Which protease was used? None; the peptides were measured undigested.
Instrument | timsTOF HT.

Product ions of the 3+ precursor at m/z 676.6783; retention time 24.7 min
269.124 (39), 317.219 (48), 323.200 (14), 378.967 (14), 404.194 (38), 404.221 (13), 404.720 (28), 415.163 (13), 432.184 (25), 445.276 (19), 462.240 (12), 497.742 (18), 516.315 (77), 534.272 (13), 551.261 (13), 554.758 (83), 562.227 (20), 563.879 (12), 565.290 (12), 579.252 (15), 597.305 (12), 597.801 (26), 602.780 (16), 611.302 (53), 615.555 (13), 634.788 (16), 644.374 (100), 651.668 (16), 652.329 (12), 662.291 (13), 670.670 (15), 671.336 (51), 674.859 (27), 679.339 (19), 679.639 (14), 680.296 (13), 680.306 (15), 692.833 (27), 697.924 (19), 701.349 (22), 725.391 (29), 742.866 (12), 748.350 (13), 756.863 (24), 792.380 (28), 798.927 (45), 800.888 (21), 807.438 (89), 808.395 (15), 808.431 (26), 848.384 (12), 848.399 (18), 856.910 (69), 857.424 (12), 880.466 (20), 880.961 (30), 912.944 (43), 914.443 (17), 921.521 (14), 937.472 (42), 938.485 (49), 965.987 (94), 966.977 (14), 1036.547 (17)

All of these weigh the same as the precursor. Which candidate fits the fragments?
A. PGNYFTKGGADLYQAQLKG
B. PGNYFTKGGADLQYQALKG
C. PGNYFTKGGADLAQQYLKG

A
Per candidate, the matched b and y ions number 23 for A, 19 for B and 17 for C.

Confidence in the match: near certain, 99%
Assigned peaks:
- 317.219: y3
- 445.276: y4
- 516.315: y5
- 644.374: y6
- 807.438: y7
- 404.221: y7 2+
- 674.859: y13 2+
- 725.391: y14 2+
- 798.927: y15 2+
- 880.466: y16 2+
- 937.472: y17 2+
- 965.987: y18 2+
- 269.124: b3
- 432.184: b4
- 579.252: b5
- 680.306: b6
- 808.395: b7
- 554.758: b11 2+
- 611.302: b12 2+
- 692.833: b13 2+
- 756.863: b14 2+
- 792.380: b15 2+
- 912.944: b17 2+
- 415.163: b4-NH3
- 562.227: b5-NH3
- 662.291: b6-H2O
- 848.399: b8-NH3
- 602.780: b12-NH3 2+
- 748.350: b14-NH3 2+
- 404.194: a4
- 551.261: a5
- 670.670: parent-H2O 3+
- 880.961: y16 2+ M+1